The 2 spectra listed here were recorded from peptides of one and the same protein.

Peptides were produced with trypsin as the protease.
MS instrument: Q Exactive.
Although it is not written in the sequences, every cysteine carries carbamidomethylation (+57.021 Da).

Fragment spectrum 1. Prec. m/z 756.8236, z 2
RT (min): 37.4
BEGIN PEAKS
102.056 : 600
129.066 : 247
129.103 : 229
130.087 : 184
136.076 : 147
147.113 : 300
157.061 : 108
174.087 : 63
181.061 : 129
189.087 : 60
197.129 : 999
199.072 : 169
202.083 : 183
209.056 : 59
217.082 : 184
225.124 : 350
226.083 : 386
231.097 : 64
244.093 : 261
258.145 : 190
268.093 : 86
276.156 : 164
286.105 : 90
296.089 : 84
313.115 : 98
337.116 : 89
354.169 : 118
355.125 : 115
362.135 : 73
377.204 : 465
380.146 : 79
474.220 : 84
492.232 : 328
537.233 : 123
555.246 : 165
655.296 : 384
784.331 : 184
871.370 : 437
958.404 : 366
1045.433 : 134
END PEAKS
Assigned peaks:
147.113  y1 +K
276.156  y2 +E
377.204  y3 +T
492.232  y4 +D
655.296  y5 +Y
784.331  y6 +E
871.370  y7 +S
958.404  y8 +S
1045.433  y9 +S
225.124  b2 +[Gln->pyro-Glu]-QI
354.169  b3 +E
555.246  b5 +NS
129.103  y1-H2O
130.087  y1-NH3
258.145  y2-H2O
474.220  y4-H2O
537.233  b5-H2O
197.129  a2
174.087  int NS-CO
189.087  int SE-CO
199.072  int SE-H2O
202.083  int NS
217.082  int SE
226.083  int EN-H2O
231.097  int TE
244.093  int EN
362.135  int SEY-H2O
380.146  int SEY
102.056  immonium E
136.076  immonium Y
Proposed peptide: [Gln->pyro-Glu]-QIENSSSEYDTEK - confident

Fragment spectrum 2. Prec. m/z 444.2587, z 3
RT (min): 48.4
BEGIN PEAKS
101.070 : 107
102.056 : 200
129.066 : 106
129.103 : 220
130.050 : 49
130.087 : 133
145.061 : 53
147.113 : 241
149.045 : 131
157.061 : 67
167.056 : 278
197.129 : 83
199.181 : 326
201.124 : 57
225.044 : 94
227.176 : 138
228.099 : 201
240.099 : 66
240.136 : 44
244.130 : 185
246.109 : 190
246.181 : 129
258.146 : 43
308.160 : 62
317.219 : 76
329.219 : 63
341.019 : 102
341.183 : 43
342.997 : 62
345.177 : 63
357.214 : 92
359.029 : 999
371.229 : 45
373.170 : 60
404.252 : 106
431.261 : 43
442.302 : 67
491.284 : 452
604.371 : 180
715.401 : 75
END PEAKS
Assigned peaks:
147.113  y1 +K
246.181  y2 +V
317.219  y3 +A
404.252  y4 +S
491.284  y5 +S
604.371  y6 +I
227.176  b2 +LL
371.229  b4 +SG
129.103  y1-H2O
130.087  y1-NH3
715.401  y7-NH3
199.181  a2
228.099  int SSA-H2O
240.136  int LSG-H2O
244.130  int SGV
246.109  int SSA
258.146  int LSG
345.177  int SSAV
357.214  int LSGV
373.170  int SGVE
101.070  immonium Q
102.056  immonium E
Proposed peptide: LLSGVEQISSAVK - confident

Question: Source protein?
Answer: Chaperonin GroEL (groEL, A0AA87TFM2, Treponema medium).

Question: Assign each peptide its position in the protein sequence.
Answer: LLSGVEQISSAVK (15-27), QIENSSSEYDTEK (351-363).

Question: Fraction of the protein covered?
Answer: That is 26 of 544 residues, so 5%.